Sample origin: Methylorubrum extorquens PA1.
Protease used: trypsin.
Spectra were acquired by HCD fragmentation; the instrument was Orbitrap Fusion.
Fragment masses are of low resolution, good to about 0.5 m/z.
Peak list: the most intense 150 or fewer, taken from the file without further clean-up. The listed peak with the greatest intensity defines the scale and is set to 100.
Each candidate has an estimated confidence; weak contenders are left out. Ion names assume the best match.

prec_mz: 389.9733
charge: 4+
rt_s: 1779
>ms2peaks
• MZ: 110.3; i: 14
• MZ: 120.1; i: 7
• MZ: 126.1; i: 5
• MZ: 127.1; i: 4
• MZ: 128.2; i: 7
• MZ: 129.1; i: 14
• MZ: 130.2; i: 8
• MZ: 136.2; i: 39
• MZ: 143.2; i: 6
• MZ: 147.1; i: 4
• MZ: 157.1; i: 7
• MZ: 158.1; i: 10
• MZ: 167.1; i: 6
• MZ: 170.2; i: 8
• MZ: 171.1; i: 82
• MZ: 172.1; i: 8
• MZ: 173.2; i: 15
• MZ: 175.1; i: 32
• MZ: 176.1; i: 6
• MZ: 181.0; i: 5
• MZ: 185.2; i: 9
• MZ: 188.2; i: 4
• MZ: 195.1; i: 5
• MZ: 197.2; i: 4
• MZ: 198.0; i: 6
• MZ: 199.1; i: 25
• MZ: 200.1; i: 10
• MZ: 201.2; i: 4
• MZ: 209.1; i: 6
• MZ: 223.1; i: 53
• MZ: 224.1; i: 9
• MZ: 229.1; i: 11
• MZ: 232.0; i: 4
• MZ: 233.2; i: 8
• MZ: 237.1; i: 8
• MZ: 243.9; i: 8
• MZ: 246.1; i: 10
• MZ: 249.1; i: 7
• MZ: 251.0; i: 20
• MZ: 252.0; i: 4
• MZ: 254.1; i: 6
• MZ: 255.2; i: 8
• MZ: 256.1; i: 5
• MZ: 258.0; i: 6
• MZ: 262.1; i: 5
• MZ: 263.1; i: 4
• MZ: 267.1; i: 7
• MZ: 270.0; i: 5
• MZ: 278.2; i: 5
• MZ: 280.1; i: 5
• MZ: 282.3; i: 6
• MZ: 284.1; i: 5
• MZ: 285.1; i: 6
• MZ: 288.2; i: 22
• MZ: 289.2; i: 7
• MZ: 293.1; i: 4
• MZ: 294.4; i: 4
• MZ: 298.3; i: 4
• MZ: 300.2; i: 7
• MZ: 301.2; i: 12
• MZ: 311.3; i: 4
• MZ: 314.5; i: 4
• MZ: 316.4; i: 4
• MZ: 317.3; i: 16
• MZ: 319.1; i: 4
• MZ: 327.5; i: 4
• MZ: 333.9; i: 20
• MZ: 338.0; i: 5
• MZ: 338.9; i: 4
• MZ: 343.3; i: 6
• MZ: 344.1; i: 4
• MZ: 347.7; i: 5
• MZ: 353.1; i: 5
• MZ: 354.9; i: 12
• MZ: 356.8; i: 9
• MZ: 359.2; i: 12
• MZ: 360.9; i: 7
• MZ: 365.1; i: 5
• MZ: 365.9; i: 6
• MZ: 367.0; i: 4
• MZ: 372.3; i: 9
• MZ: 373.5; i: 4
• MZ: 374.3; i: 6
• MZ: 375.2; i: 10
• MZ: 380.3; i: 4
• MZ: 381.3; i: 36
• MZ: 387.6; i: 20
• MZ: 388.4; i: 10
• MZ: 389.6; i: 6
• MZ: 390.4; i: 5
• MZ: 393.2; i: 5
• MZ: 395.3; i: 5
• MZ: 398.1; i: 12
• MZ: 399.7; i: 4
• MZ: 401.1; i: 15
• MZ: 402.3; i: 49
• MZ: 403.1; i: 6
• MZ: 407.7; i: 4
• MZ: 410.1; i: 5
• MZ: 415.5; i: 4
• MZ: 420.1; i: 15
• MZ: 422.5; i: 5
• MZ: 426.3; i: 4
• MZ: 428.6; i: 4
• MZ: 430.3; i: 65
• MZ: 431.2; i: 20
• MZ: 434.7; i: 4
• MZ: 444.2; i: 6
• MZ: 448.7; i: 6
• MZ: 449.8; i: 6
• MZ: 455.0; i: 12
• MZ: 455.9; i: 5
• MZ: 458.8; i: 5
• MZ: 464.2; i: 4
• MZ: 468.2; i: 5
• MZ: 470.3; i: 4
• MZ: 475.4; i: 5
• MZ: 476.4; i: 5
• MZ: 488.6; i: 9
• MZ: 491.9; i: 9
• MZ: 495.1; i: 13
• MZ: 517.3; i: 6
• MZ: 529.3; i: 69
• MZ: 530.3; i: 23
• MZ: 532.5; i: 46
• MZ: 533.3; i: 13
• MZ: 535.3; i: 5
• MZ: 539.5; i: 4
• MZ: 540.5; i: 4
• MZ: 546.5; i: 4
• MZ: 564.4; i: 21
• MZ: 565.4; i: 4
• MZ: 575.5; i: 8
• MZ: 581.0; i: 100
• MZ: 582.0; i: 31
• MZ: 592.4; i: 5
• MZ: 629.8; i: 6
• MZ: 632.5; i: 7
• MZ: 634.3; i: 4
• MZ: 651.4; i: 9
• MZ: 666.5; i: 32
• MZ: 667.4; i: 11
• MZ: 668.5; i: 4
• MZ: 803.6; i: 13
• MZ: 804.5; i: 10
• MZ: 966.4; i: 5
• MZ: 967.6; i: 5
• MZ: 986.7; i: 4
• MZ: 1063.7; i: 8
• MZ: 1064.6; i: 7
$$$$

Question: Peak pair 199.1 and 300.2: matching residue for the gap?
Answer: Taking the difference yields 101.1, in agreement with threonine (T), residue mass 101.0.

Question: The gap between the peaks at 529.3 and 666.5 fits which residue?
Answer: The spacing of 137.2 matches histidine (H), whose residue mass is 137.1.

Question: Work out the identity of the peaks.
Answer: 136.2 immonium Y; 171.1 a_2; 175.1 y_1; 199.1 b_2; 229.1 y_2-NH3; 246.1 y_2; 300.2 b_3; 317.3 y_3; 333.9 y_6^2+; 387.6 y_10^3+; 402.3 y_7^2+; 420.1 y_11^3+; 430.3 y_4; 431.2 y_4 13C; 529.3 y_5; 530.3 y_5 13C; 532.5 y_9^2+; 564.4 b_10^2+; 581.0 y_10^2+; 666.5 y_6; 667.4 y_6 13C; 966.4 y_8; 1063.7 y_9

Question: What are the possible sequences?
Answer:
1. VVTPPPYHHVLAAR | 0.99

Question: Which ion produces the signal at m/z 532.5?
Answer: That's y_9^2+ at m/z 532.5, in other words the last 9 residues (PYHHVLAAR), charge 2+.

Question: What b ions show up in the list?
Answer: b2, b3 and b10.

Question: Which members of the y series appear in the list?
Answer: y1, y2, y3, y4, y5, y6, y7, y8, y9, y10 and y11.

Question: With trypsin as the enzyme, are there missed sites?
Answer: No missed sites.